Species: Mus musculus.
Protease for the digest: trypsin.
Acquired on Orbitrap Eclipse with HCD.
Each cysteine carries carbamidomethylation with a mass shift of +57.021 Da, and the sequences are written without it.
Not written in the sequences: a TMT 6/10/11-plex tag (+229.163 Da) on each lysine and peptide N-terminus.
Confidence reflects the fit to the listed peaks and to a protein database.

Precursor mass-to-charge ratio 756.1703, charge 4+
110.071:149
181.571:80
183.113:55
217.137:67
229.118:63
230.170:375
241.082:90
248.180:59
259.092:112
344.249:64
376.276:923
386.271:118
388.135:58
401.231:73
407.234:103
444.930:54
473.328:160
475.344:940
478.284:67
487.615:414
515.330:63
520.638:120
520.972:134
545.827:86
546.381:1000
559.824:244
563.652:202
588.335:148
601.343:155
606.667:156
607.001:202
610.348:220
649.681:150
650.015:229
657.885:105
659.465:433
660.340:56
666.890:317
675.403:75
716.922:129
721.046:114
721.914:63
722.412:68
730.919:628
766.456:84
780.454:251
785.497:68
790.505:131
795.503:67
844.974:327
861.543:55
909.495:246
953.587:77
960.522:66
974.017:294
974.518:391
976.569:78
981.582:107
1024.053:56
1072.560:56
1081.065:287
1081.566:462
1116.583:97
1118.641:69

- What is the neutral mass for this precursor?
  3020.652 Da, the result of (m/z minus 1.00728) times 4.

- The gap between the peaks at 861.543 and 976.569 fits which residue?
  It works out to 115.026, which fits aspartate (D) (residue mass 115.027).

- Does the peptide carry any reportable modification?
  Negative.

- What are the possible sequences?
  RPIAQWHTLQVEEEVDAMLAVK
Conf.: 99%

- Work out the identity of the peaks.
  {"546.38": "y3", "475.34": "y2", "376.28": "y1", "730.92": "b10++", "1081.57": "b16++ 13C", "659.47": "y4", "487.62": "b10+++", "974.52": "b14++ 13C", "230.17": "tag ion", "844.97": "b12++", "666.89": "b9++", "974.02": "b14++", "1081.07": "b16++", "780.45": "b11++", "909.50": "b13++", "559.82": "b7++", "650.02": "b14+++ 13C", "610.35": "b8++", "563.65": "b12+++", "607.00": "b13+++ 13C", "606.67": "b13+++", "601.34": "b8-H2O++", "649.68": "b14+++", "110.07": "H immonium", "520.97": "b11+++ 13C", "790.51": "y5", "520.64": "b11+++", "386.27": "b1", "721.05": "b16+++", "259.09": "int(EE)", "981.58": "b6", "657.89": "b9-H2O++", "407.23": "b8+++", "1116.58": "b17++", "241.08": "int(EE-H2O)", "976.57": "y7", "953.59": "a6", "1118.64": "b7", "722.41": "b10-NH3++", "795.50": "b5", "721.91": "b10-H2O++", "229.12": "int(VE)", "388.14": "int(EEE)", "1072.56": "b16-NH3++", "861.54": "y6", "444.93": "b9+++"}

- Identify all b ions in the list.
  b1, b5, b6, b7, b8, b9, b10, b11, b12, b13, b14, b16 and b17.

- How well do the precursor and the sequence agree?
  The calculated m/z is 756.1704, so the error is -0.1 ppm.

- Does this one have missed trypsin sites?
  No missed cleavages.

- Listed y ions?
  y1, y2, y3, y4, y5, y6 and y7.